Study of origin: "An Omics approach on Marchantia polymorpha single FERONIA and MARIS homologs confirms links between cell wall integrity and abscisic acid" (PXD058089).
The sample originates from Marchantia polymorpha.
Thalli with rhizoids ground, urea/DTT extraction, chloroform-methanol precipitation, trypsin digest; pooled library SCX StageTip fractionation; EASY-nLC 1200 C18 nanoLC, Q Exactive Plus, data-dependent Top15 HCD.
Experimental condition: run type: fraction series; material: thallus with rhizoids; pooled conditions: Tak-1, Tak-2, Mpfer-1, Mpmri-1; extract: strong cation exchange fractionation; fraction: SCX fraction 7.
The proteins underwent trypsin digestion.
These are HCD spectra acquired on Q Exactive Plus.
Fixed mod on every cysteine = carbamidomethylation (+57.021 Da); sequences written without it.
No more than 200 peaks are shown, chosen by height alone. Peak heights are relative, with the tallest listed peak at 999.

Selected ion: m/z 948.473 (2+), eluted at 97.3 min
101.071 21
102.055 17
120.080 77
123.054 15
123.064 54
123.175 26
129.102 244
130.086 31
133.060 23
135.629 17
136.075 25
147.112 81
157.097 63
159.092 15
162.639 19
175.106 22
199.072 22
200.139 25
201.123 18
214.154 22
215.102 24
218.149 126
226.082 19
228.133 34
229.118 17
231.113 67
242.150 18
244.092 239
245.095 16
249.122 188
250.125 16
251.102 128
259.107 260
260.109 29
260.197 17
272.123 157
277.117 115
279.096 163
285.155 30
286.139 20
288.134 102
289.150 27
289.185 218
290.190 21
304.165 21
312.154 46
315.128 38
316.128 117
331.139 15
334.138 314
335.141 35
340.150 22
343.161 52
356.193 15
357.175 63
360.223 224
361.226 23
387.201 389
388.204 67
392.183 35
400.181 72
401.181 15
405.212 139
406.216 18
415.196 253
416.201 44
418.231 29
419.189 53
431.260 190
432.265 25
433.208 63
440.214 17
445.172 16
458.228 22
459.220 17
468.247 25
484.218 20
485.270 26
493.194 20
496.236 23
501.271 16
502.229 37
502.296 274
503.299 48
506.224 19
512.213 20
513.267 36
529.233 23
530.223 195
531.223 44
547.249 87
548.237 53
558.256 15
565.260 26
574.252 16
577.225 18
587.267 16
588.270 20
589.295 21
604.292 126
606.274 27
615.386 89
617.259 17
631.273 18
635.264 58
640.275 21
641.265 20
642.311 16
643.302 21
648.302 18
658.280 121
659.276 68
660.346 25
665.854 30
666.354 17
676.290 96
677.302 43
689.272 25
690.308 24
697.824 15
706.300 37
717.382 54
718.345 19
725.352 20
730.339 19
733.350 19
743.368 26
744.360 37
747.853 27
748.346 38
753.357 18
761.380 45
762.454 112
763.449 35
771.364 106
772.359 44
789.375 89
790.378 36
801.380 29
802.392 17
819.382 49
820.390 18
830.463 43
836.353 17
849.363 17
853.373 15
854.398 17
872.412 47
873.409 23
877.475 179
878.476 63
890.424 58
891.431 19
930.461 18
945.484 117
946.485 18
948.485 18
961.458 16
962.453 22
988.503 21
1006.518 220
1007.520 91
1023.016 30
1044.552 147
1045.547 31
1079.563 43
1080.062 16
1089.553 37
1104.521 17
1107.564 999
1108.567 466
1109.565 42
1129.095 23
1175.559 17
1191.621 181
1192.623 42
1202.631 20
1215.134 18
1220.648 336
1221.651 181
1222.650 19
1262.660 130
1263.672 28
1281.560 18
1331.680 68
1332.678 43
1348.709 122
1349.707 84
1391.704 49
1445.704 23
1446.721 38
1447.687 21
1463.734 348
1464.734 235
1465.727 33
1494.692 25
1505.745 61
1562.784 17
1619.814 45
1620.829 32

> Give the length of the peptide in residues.
18 residues.

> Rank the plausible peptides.
EFGVDQITEDFIAAAAAK
Confidence in the match: secure

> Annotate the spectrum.
imm. Q	101.071
a_1	102.055
imm. F	120.080
y_1-H2O	129.102
y_1-NH3	130.086
y_1	147.112
internal GV	157.097
y_2-H2O	200.139
y_2-NH3	201.123
internal QI-CO	214.154
internal VD	215.102
y_2	218.149
internal QI	242.150
internal DQ	244.092
internal DQ+i	245.095
a_2	249.122
a_2+i	250.125
b_2-H2O	259.107
b_2-H2O+i	260.109
internal GVD	272.123
b_2	277.117
internal AAAA	285.155
y_3	289.185
y_3+i	290.190
internal FGV	304.165
b_3-H2O	316.128
b_3	334.138
b_3+i	335.141
internal VDQ	343.161
internal DQI	357.175
y_4	360.223
y_4+i	361.226
internal GVDQ	400.181
internal GVDQ+i	401.181
a_4	405.212
a_4+i	406.216
b_4-H2O	415.196
b_4-H2O+i	416.201
internal FGVD	419.189
y_5	431.260
y_5+i	432.265
b_4	433.208
y_6-NH3	485.270
internal TEDF	493.194
y_6	502.296
y_6+i	503.299
b_5-H2O	530.223
b_5-H2O+i	531.223
b_5	548.237
y_7	615.386
b_6-H2O	658.280
y_13-H2O²⁺	665.854
y_13-H2O²⁺+i	666.354
b_6	676.290
a_7	761.380
y_8	762.454
b_7-H2O	771.364
b_7	789.375
b_7+i	790.378
b_8-H2O	872.412
b_8-H2O+i	873.409
y_9	877.475
y_9+i	878.476
b_8	890.424
b_8+i	891.431
y_10-H2O	988.503
y_10	1006.518
y_10+i	1007.520
y_11-H2O	1089.553
y_11	1107.564
y_11+i	1108.567
y_11+2i	1109.565
y_12-H2O	1202.631
y_12	1220.648
y_12+i	1221.651
y_12+2i	1222.650
b_11	1281.560
y_13-NH3	1331.680
y_13-NH3+i	1332.678
y_13	1348.709
y_13+i	1349.707
y_14	1463.734
y_14+i	1464.734
y_14+2i	1465.727
y_16	1619.814
y_16+i	1620.829

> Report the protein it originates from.
CRAL-TRIO domain-containing protein (AXG93_4316s1230, A0A176VT98), residues 137 to 154; it is shared, with other genes numbering 1.